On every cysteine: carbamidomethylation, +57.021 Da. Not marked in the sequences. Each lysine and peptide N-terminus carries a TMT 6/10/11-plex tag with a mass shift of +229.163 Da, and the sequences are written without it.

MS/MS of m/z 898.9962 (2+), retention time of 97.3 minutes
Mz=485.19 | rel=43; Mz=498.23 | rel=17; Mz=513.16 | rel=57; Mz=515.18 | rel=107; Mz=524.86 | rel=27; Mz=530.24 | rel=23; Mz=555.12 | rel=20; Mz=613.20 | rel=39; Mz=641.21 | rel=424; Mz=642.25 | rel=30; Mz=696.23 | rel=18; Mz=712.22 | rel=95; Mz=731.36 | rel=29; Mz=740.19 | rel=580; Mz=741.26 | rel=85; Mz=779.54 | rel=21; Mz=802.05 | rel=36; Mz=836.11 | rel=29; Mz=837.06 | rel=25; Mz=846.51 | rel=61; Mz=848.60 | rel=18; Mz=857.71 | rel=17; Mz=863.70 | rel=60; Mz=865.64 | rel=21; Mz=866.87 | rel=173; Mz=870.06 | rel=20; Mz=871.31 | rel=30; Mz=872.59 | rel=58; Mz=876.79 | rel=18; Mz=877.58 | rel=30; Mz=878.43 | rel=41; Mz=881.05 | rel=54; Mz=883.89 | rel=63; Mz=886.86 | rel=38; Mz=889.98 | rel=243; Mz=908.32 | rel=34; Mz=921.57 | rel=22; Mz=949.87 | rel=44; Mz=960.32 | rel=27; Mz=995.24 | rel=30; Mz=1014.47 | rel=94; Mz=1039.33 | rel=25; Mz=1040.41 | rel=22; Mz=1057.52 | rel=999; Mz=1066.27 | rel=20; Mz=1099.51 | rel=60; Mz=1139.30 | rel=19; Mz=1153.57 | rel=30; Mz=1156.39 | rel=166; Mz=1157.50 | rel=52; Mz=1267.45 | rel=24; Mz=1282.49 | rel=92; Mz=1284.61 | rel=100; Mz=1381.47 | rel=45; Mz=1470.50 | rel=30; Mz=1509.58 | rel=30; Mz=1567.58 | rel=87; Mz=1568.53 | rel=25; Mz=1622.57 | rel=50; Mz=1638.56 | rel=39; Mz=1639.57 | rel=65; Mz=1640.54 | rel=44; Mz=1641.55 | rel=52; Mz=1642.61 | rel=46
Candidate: PWQVPASASEVQIR [99%]
Modified residues: only the fixed ones
Molecular formula: C78[13C]4H130N21[15N]O23
Calculated mass: 1795.9784 Da
Precursor error: -0.3 ppm
Matched intensity: 70%
Bonds covered: 13 of 13
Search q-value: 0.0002
Protein: BRISC and BRCA1-A complex member 1 (Babam1, Q3UI43)
Location: 76-89
Taxon: Mus musculus
Precursor neutral mass: 1795.978 Da
Stretches of unproven order: none
Fragment annotation: a2 485.19 | y4-NH3 498.23 | b2 513.16 | y4 515.18 | a3 613.20 | b3 641.21 | b3 M+1 642.25 | a4 712.22 | y6 731.36 | b4 740.19 | b4 M+1 741.26 | y8-H2O 871.31 | p-H2O++ 889.98 | b6 908.32 | y9 960.32 | b7 995.24 | y10-H2O 1039.33 | y10 1057.52 | b8 1066.27 | b9 1153.57 | y11 1156.39 | y11 M+1 1157.50 | y12-NH3 1267.45 | b10 1282.49 | y12 1284.61 | b11 1381.47 | y13 1470.50 | b12 1509.58 | b13 1622.57

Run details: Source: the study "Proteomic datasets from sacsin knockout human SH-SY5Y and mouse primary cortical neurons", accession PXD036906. The sample was sourced from Mus musculus. The proteins underwent trypsin digestion. Peptide fragmentation: CID. Fragment tolerance: 0.5 m/z.